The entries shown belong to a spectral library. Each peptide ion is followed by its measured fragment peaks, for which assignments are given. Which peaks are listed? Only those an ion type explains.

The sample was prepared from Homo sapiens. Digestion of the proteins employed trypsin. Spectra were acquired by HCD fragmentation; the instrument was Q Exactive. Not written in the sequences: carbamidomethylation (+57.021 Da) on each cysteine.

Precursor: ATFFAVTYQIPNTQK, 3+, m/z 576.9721
1) 101.072, 20 = Imm-Q
2) 120.081, 79 = Imm-F
3) 129.103, 23 = y1-H2O
4) 130.087, 14 = y1-NH3
5) 136.076, 99 = Imm-Y
6) 143.118, 13 = AV-CO internal
7) 145.098, 15 = a2
8) 147.113, 17 = y1
9) 155.082, 7 = b2-H2O
10) 171.113, 8 = AV internal
11) 173.092, 15 = b2
12) 173.129, 21 = VT-CO internal
13) 201.124, 12 = VT internal
14) 212.103, 14 = PN internal
15) 219.114, 11 = FA internal
16) 230.114, 6 = TQ internal
17) 237.124, 15 = y4-NH3++
18) 242.150, 10 = QI internal
19) 249.124, 5 = TF internal
20) 258.145, 8 = y2-NH3
21) 265.119, 7 = TY internal
22) 267.149, 11 = FF-CO internal
23) 275.172, 6 = y2
24) 292.130, 12 = YQ internal
25) 294.162, 18 = y5++
26) 295.144, 12 = FF internal
27) 302.151, 16 = b3-H2O
28) 313.151, 11 = PNT internal
29) 366.182, 11 = FFA internal
30) 376.220, 17 = y3
31) 393.178, 7 = TYQ internal
32) 441.211, 8 = PNTQ internal
33) 449.219, 8 = b4-H2O
34) 467.230, 7 = b4
35) 490.265, 8 = y4
36) 520.257, 7 = b5-H2O
37) 538.268, 7 = b5
38) 569.307, 10 = y5-H2O
39) 570.290, 7 = y5-NH3
40) 587.317, 100 = y5
41) 619.325, 6 = b6-H2O
42) 700.402, 15 = y6
43) 720.375, 5 = b7-H2O
44) 811.433, 7 = y7-NH3
P(correct): 99%